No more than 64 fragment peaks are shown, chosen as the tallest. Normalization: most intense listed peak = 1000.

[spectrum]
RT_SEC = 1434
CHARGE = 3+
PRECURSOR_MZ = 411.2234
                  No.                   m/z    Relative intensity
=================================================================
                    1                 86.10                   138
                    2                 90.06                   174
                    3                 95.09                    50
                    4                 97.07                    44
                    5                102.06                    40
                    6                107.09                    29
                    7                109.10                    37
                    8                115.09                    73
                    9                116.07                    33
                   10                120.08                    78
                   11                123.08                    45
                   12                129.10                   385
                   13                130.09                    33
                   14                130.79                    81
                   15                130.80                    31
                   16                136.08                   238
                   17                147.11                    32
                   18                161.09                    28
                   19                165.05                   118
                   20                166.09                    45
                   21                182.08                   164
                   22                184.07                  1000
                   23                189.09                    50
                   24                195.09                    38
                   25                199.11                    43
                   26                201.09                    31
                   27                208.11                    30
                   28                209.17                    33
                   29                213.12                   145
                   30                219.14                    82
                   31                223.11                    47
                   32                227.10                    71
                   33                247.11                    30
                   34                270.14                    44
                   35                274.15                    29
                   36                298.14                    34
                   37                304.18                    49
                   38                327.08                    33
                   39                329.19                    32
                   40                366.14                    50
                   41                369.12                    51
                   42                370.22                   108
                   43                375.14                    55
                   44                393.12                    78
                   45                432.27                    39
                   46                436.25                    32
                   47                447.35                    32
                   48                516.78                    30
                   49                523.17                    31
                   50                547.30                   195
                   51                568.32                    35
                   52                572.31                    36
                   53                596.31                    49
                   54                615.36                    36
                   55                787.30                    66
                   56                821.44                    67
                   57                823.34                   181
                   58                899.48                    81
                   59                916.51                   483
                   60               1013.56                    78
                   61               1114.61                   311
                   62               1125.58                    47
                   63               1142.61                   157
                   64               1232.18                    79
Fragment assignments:
y1 +A: 90.06
b2 +RF: 304.18
b3 +K: 432.27
b4 +D: 547.30
b4^2: 274.15
b7 +VRN: 916.51
b8 +P: 1013.56
b9 +E: 1142.61
y2-H2O: 201.09
y3-H2O: 298.14
b7-NH3: 899.48
b9-NH3: 1125.58
a9: 1114.61
internal-VRN: 370.22
imm(E): 102.06
imm(F): 120.08
Match: RFKDVRNPEA
How sure: almost certain
PTMs: none
Elemental formula: C53H86N18O16
Calculated mass: 1230.6469 Da
Precursor error: +1.2 ppm
Backbone bonds with an ion: 6 of 9
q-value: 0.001
Protein: CUE domain-containing protein 2 (CUEDC2, Q9H467)
Residues: 259-268
Taxon: Homo sapiens
Order not shown by the fragments: R1-F2, V5-N7

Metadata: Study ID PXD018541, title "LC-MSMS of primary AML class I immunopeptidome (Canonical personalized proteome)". The sample was sourced from Homo sapiens. The sample: material: leukemic blasts; clinical group: acute myeloid leukemia; extract: MHC class I peptides. A protease was not used on the sample before the peptides were measured. Instrument | Q Exactive HF.